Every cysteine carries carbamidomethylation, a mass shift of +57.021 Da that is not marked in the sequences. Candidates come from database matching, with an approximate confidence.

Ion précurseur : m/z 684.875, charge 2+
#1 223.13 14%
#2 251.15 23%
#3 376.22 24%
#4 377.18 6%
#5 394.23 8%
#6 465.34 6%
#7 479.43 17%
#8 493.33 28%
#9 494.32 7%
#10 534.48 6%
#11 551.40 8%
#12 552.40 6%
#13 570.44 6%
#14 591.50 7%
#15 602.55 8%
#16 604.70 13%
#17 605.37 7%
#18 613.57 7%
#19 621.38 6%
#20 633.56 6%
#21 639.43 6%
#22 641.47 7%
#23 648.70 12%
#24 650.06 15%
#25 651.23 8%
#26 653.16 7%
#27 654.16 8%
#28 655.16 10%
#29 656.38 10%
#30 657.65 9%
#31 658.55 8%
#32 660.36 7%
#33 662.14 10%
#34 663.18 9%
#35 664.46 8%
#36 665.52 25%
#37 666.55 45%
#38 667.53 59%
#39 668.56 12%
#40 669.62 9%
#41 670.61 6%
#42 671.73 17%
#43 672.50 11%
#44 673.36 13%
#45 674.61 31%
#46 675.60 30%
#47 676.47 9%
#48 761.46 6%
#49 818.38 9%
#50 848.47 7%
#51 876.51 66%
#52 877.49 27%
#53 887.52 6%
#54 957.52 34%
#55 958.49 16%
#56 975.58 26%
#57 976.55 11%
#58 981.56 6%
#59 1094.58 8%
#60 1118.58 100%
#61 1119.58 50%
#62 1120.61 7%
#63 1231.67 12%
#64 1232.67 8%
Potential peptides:
1. HIE[Methyl]VPVEYIAGK	high, 90%
Theoretical neutral mass: 1367.7449 Da
Cleavages seen: 7 of 11
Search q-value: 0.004
Residues the ladder does not order: P5-E7, A10-K12
Peak labels: a_2 (223.13), b_2 (251.15), b_3-H2O (376.22), b_3 (394.23), a_4 (465.34), y_9-H2O++ (479.43), b_4 (493.33), b_4 iso1 (494.32), y_5 (551.40), y_7-H2O (761.46), b_7 (818.38), y_8 (876.51), y_8 iso1 (877.49), y_9 (975.58), y_9 iso1 (976.55), b_8 (981.56), b_9 (1094.58), y_10 (1118.58), y_10 iso1 (1119.58), y_11 (1231.67), y_11 iso1 (1232.67)

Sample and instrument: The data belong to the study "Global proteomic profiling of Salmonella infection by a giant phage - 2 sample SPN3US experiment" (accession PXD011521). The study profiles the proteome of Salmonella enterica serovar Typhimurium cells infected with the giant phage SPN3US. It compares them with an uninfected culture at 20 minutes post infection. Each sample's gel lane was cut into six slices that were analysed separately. The proteins were cleaved with trypsin. Analysis was carried out on LTQ Orbitrap Velos. Fragment tolerance: 0.5 m/z.